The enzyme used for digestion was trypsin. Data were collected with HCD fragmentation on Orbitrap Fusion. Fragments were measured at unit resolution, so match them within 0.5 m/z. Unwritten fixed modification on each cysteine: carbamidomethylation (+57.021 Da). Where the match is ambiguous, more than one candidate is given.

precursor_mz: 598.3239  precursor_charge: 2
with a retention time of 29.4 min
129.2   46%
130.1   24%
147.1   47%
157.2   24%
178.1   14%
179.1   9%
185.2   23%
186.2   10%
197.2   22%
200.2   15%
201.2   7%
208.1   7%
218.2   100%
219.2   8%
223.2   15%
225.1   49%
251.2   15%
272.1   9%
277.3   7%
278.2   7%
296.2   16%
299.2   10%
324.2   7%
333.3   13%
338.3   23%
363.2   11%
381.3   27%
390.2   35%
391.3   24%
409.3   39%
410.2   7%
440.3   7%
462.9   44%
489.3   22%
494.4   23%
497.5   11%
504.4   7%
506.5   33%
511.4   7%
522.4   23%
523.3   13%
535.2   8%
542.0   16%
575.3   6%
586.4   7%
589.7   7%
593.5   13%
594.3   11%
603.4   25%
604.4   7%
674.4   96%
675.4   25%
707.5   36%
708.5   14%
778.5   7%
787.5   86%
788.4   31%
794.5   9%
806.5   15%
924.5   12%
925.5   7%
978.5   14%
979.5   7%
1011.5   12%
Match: LASHLANVGDAK (prob. 0.99)
Modified residues: none | Calculated monoisotopic mass: 1194.6357 Da | Mass error: -2.0 ppm | Matched intensity: 73% | Bonds covered: 11 of 11 | Measured neutral mass: 1194.633 Da | Specificity: one end was not made by the enzyme | Order taken from the database: none
Assignments: {"129.2": "y1-H2O+", "147.1": "y1+", "157.2": "a2+", "185.2": "b2+", "200.2": "y2-H2O+", "218.2": "y2+", "272.1": "b3+", "333.3": "y3+", "381.3": "a4+", "390.2": "y4+", "409.3": "b4+", "410.2": "b4+ iso1", "462.9": "y9++", "489.3": "y5+", "494.4": "a5+", "504.4": "b5-H2O+", "506.5": "y10++", "522.4": "b5+", "542.0": "y11++", "575.3": "b6-H2O+", "586.4": "y6-NH3+", "593.5": "b6+", "603.4": "y6+", "604.4": "y6+ iso1", "674.4": "y7+", "675.4": "y7+ iso1", "707.5": "b7+", "708.5": "b7+ iso1", "778.5": "a8+", "787.5": "y8+", "788.4": "y8+ iso1", "806.5": "b8+", "924.5": "y9+", "925.5": "y9+ iso1", "978.5": "b10+", "979.5": "b10+ iso1", "1011.5": "y10+"}